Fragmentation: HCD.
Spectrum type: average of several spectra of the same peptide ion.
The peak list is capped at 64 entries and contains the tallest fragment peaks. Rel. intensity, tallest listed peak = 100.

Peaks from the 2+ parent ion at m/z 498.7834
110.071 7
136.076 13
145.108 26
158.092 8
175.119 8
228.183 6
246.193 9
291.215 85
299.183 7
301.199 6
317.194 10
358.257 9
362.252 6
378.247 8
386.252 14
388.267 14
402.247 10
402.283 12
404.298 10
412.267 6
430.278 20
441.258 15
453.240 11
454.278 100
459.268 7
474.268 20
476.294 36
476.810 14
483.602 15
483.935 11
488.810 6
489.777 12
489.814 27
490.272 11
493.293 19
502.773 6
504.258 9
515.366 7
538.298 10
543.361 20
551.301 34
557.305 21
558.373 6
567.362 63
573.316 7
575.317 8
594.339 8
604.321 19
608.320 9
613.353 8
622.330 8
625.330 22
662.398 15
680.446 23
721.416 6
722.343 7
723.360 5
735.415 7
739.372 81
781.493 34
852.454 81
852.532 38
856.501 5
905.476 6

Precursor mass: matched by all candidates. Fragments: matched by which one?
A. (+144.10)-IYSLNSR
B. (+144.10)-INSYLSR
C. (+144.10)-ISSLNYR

B; (+144.10)-INSYLSR.

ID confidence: 0.99
Peak identities: 136.076 imm Y | 145.108 cleaved tag | 158.092 y1-NH3 | 175.119 y1 | 441.258 b3-H2O | 459.268 b3 | 489.777 parent-H2O(2+) | 490.272 parent-NH3(2+) | 538.298 y4 | 594.339 a4 | 604.321 b4-H2O | 622.330 b4 | 625.330 y5 | 722.343 y6-NH3 | 735.415 b5 | 739.372 y6